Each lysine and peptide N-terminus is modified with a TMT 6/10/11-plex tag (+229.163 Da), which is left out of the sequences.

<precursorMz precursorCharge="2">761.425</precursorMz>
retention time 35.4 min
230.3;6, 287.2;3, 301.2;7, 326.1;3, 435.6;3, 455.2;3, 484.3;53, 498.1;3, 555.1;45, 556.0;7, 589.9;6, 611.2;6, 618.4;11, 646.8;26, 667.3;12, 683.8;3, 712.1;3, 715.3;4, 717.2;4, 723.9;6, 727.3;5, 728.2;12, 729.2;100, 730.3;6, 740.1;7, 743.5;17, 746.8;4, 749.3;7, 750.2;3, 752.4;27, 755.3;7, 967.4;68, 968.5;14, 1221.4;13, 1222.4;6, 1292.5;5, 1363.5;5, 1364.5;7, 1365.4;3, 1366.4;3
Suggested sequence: APKPDGPGGGPGG - 99%
Modifications: only the fixed ones
Elemental formula: C61[13C]8H110N16[15N]2O20
Theoretical neutral mass: 1520.8353 Da
Protein: RNA-binding protein FUS (FUS, P35637)
Position in protein: 449-461
Protein's organism: Homo sapiens
Observed mass: 1520.835 Da
Specificity: one end was not made by the enzyme
Peak annotations: 287.2 y4, 301.2 b1, 326.1 y5-H2O, 498.1 y7, 555.1 y8, 556.0 y8 iso1, 611.2 y12 2+, 618.4 b9 2+, 646.8 b10 2+, 727.3 a3, 749.3 y10-H2O, 750.2 y10-H2O iso1, 752.4 precursor-H2O 2+, 755.3 b3, 967.4 b5, 968.5 b5 iso1, 1221.4 y12, 1222.4 y12 iso1, 1292.5 b10

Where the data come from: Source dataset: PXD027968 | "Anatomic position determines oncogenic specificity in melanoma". Organism: Homo sapiens. Cell lysis, anti-V5 immunoprecipitation on Protein G beads, on-bead trypsin/LysC digestion, TMT11-plex labelling, high-pH reversed-phase fractionation into 4 fractions; EASY-nLC 1200 with Orbitrap Fusion Lumos, MS3 SPS. Conditions of this sample: strain: WM3918; material: melanoma cells; genotype: CRKL overexpression; extract: anti-V5 immunoprecipitation; multiplexed groups: V5-tagged CRKL bait (6 replicates) and untagged CRKL control (5 replicates). Cleavage enzyme: trypsin. The instrument in this experiment was Orbitrap Fusion Lumos; ions were fragmented by CID. Fragment masses are of low resolution, good to about 0.5 m/z.